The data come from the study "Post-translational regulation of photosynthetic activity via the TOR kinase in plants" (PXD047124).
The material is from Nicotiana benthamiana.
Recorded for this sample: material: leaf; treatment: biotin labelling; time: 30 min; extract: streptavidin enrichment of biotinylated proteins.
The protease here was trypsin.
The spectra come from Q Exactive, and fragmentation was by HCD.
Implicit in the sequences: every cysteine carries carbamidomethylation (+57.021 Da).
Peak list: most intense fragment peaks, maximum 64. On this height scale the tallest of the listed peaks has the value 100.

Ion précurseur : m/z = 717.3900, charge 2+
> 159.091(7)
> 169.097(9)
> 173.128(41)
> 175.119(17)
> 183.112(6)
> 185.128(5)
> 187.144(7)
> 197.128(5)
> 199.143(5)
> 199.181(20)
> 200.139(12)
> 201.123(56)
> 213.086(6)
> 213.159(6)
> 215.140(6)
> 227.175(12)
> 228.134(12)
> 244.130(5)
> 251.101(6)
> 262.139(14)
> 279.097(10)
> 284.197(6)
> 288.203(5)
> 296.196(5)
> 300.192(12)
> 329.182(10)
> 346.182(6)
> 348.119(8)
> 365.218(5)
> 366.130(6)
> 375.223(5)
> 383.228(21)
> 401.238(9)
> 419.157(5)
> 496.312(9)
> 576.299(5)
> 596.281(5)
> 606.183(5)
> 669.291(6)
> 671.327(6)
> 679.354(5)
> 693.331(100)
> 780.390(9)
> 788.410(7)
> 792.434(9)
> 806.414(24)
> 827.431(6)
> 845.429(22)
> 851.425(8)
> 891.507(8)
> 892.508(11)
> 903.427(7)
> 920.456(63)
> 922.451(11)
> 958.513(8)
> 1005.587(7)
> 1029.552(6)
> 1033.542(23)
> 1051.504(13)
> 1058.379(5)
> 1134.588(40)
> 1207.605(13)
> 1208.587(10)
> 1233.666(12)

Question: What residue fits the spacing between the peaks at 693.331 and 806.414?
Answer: A difference of 113.083 is observed; it matches leucine or isoleucine (L/I), residue mass 113.084.

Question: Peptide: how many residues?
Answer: Peptide length = 14 residues.

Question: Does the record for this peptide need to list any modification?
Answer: No, there is none to report.

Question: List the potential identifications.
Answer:
  SIVTLNLPSYGGGR, 0.99

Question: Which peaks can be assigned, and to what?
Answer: {"173.128": "a2", "175.119": "y1", "183.112": "b2-H2O", "187.144": "TL-CO internal", "197.128": "TL-H2O internal", "200.139": "LN-CO internal", "201.123": "b2", "213.159": "IV internal", "215.140": "TL internal", "228.134": "LN internal", "251.101": "SY internal", "300.192": "b3", "329.182": "TLN internal", "346.182": "y4", "383.228": "b4-H2O", "401.238": "b4", "496.312": "b5-H2O", "596.281": "y6", "693.331": "y7", "788.410": "y8-H2O", "806.414": "y8", "903.427": "y9-NH3", "920.456": "y9", "1033.542": "y10", "1134.588": "y11", "1233.666": "y12"}

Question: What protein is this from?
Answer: Diacylglycerol kinase (LOC104221495, A0A1U7VWV1, Nicotiana sylvestris), residues 374 to 387; number of other genes with the same peptide: 3.

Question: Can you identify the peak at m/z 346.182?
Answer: The peak at m/z 346.182 is the ion y4, which here means the last 4 residues (GGGR), charge 1+.

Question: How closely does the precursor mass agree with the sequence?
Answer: The computed m/z is 717.3910; the error is therefore -1.4 ppm.